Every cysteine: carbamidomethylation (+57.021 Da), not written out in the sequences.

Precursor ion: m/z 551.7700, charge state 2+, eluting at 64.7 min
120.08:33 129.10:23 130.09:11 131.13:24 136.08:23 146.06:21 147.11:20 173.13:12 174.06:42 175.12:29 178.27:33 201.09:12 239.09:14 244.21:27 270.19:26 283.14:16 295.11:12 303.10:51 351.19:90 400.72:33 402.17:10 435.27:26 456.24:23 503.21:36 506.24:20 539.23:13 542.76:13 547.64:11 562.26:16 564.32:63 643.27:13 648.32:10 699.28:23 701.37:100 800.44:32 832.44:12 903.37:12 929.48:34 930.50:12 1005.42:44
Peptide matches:
1. (+42.01)-MEVHELFR - high, 99%
Bonds covered: 6 of 7; Observed mass: 1101.525 Da; Residues whose order the peaks leave open: L6-F7
Assigned peaks: imm F at 120.08, a1 at 146.06, b1 at 174.06, y1 at 175.12, b2 at 303.10, y5++ at 351.19, y6++ at 400.72, b3 at 402.17, y3 at 435.27, y7-H2O++ at 456.24, b4 at 539.23, precursor-H2O++ at 542.76, y4 at 564.32, y5 at 701.37, y6 at 800.44, y7 at 929.48

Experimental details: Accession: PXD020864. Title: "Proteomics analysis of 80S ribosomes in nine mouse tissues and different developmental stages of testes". Sample from Mus musculus. Sample conditions: material: liver; time: adult; extract: 80S ribosome (monosome) proteins. Proteins were subjected to digestion with trypsin. Instrument: Orbitrap Fusion Lumos; fragmentation: HCD.